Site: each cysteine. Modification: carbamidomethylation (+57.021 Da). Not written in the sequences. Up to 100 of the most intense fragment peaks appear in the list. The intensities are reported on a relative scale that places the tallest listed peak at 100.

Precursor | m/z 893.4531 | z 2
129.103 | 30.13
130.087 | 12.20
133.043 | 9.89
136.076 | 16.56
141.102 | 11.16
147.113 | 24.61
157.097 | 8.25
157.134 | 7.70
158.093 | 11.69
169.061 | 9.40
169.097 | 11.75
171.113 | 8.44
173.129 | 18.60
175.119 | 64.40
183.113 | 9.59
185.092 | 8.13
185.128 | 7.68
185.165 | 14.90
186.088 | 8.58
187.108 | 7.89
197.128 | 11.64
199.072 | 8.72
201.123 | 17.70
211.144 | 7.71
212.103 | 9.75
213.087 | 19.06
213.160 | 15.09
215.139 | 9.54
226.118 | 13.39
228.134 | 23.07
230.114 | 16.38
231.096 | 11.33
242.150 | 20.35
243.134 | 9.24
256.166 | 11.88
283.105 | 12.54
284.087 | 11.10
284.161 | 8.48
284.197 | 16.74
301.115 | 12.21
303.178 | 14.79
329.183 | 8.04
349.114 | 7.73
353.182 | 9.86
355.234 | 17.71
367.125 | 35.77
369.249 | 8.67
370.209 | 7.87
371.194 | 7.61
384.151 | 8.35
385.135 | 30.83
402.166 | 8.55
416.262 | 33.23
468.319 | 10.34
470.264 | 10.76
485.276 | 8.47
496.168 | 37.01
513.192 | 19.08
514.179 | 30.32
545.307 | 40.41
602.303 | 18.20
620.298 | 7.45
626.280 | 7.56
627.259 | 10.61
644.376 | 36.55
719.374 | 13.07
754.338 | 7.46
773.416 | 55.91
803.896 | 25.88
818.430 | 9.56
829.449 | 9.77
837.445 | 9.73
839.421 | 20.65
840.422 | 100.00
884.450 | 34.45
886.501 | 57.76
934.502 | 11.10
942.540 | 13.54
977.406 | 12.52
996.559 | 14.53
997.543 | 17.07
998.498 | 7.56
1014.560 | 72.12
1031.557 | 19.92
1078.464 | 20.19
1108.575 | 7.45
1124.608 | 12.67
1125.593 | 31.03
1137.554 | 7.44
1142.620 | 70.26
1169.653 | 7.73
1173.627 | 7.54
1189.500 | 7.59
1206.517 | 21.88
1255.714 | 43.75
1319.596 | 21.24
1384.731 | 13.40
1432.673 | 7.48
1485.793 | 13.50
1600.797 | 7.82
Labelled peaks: 175.119 is y1; 303.178 is y2; 416.262 is y3; 545.307 is y4; 644.376 is y5; 773.416 is y6; 886.501 is y7; 1014.560 is y8; 1142.620 is y9; 1485.793 is y12; 186.088 is b2; 301.115 is b3; 402.166 is b4; 996.559 is y8-18; 1124.608 is y9-18; 1125.593 is y9-17; 169.061 is b2-17; 283.105 is b3-18; 284.087 is b3-17; 384.151 is b4-18; 385.135 is b4-17; 513.192 is b5-18; 514.179 is b5-17; 626.280 is b6-18; 627.259 is b6-17; 754.338 is b7-18; 158.093 is a2; 884.450 is precursor-18^2; 213.087 is TE-18 internal; 215.139 is EL-28 internal; 231.096 is TE internal; 242.150 is LQ internal; 243.134 is EL internal; 353.182 is ELQ-18 internal; 370.209 is LQQ internal; 371.194 is ELQ internal; 470.264 is QLEV internal
Assignment: QGDTELQQLEVELQR
Certainty: firm
Also possible: none in contention
Error: +0.7 ppm
Bond coverage: 12 of 14
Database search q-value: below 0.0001
Measured neutral mass: 1784.892 Da
Order not shown by the fragments: Q1-G2, E5-L6

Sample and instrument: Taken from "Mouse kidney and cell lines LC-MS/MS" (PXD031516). Source organism: Mus musculus. Sample details: genotype: wild type. enzyme=trypsin. Fragmented using HCD.